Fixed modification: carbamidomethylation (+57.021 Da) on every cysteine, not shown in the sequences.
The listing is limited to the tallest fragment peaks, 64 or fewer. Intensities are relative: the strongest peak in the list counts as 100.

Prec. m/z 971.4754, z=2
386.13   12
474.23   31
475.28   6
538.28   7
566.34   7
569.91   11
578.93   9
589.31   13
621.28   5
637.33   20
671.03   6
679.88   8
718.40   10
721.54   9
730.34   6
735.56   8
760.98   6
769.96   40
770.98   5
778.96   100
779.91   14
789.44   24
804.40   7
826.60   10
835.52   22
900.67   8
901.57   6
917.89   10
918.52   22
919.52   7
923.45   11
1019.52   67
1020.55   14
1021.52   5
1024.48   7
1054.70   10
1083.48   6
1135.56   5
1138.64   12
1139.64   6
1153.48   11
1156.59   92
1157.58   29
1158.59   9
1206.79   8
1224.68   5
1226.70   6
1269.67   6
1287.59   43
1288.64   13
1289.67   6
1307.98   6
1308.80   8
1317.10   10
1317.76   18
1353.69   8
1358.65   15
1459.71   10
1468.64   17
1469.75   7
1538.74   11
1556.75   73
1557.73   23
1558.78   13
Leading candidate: (+27.99)-IMLPTAMHTEAEDVSLR (prob. 80%)
Matched peaks: 386.13 = b3, 474.23 = y4, 475.28 = y4 M+1, 566.34 = b5-18, 569.91 = y10-18^2, 578.93 = y10^2, 589.31 = y5, 637.33 = b6-18, 679.88 = y12^2, 718.40 = y6, 721.54 = y13-18^2, 730.34 = y13^2, 769.96 = y14-18^2, 778.96 = y14^2, 789.44 = y7, 826.60 = y15-18^2, 835.52 = y15^2, 918.52 = y8, 919.52 = y8 M+1, 923.45 = b8, 1019.52 = y9, 1020.55 = y9 M+1, 1024.48 = b9, 1135.56 = b10-18, 1138.64 = y10-18, 1139.64 = y10-18 M+1, 1153.48 = b10, 1156.59 = y10, 1157.58 = y10 M+1, 1224.68 = b11, 1269.67 = y11-18, 1287.59 = y11, 1288.64 = y11 M+1, 1353.69 = b12, 1358.65 = y12, 1459.71 = y13, 1468.64 = b13, 1469.75 = b13 M+1, 1538.74 = y14-18, 1556.75 = y14, 1557.73 = y14 M+1

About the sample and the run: Organisms in this study: Mus musculus and Rattus norvegicus. Proteolysis: trypsin. Fragmentation used: CID. Fragment tolerance: 0.5 m/z.